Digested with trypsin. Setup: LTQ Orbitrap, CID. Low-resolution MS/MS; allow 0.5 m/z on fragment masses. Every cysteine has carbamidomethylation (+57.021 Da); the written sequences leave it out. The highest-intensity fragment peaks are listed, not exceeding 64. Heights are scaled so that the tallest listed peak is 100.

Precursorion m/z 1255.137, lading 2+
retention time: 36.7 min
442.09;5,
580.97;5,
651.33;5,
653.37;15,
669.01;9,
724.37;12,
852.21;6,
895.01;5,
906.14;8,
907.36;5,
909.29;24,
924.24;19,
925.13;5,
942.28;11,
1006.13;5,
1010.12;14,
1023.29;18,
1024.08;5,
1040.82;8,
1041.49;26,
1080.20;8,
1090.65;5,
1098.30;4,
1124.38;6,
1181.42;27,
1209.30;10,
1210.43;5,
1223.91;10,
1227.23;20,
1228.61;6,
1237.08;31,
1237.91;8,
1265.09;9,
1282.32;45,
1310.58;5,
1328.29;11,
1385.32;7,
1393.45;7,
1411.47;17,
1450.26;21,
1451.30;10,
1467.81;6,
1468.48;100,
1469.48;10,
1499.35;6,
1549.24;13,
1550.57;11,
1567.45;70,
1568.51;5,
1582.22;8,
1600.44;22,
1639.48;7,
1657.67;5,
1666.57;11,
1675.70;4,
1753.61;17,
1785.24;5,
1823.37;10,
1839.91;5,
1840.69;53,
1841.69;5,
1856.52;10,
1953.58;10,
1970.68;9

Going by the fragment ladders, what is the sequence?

Precursor neutral mass is 2508.259 Da (m/z 1255.137, charge state 2+).

Reading from the C-terminal end, the y series starts at water plus a proton (19.018):
y? 653.37: +634.35 = an unassigned stretch
y? 724.37: +71.00 = A
y? 852.21: +127.84 = K/Q
y? 909.29: +57.08 = G
y? 1010.12: +100.83 = T
y? 1124.38: +114.26 = N
y? 1181.42: +57.04 = G
y? 1282.32: +100.90 = T
y? 1411.47: +129.15 = E
y? 1468.48: +57.01 = G
y? 1567.45: +98.97 = V
y? 1666.57: +99.12 = V
y? 1753.61: +87.04 = S
y? 1840.69: +87.08 = S
y? 1953.58: +112.89 = L/I
From the last y ion to the intact peptide (MH+): 555.69 = an unassigned stretch

b ladder (N-terminus first), start = proton (1.007):
b? 442.09: +441.08 = an unassigned stretch
b? 669.01: +226.92 = possibly A + R, or K/Q + V, or L/I + N (order not shown)
b? 942.28: +273.27 = possibly C(+57.02) + L/I, or S + W (order not shown)
b? 1041.49: +99.21 = V
b? 1098.30: +56.81 = G
b? 1227.23: +128.93 = E
b? 1328.29: +101.06 = T
b? 1385.32: +57.03 = G
b? 1499.35: +114.03 = N
b? 1600.44: +101.09 = T
b? 1657.67: +57.23 = G
b? 1856.52: +198.85 = possibly A + K/Q (order not shown)
b? 1970.68: +114.16 = N
From the final b ion to the full peptide (MH+, water subtracted): 520.58 = an unassigned stretch

b 442.09 plus y 1953.58 differs from the neutral mass plus two protons by 114.60 = N

So far the sequence reads (441.08 Da)NLSSVVGETGNTG(K/Q)AN(520.58 Da), with masses in place of the unread parts. Leu and Ile weigh the same, so both are written L.

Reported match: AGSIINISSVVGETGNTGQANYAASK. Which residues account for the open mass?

441.08 Da is AGSII, whose residues add up to 441.259.
520.58 Da is YAASK, whose residues add up to 520.265.
Calculated mass 2508.246 Da; observed 2508.259 Da.

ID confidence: 99%
Matched peaks: 442.09: b(5) | 651.33: b(7)-H2O | 653.37: y(6) | 669.01: b(7) | 724.37: y(7) | 852.21: y(8) | 909.29: y(9) | 924.24: b(10)-H2O | 925.13: b(10)-H2O 13C | 942.28: b(10) | 1010.12: y(10) | 1023.29: b(11)-H2O | 1041.49: b(11) | 1080.20: b(12)-H2O | 1098.30: b(12) | 1124.38: y(11) | 1181.42: y(12) | 1209.30: b(13)-H2O | 1227.23: b(13) | 1282.32: y(13) | 1310.58: b(14)-H2O | 1328.29: b(14) | 1385.32: b(15) | 1393.45: y(14)-H2O | 1411.47: y(14) | 1468.48: y(15) | 1469.48: y(15) 13C | 1499.35: b(16) | 1550.57: y(16)-NH3 | 1567.45: y(16) | 1568.51: y(16) 13C | 1600.44: b(17) | 1639.48: b(18)-H2O | 1657.67: b(18) | 1666.57: y(17) | 1753.61: y(18) | 1840.69: y(19) | 1841.69: y(19) 13C | 1856.52: b(20) | 1953.58: y(20) | 1970.68: b(21)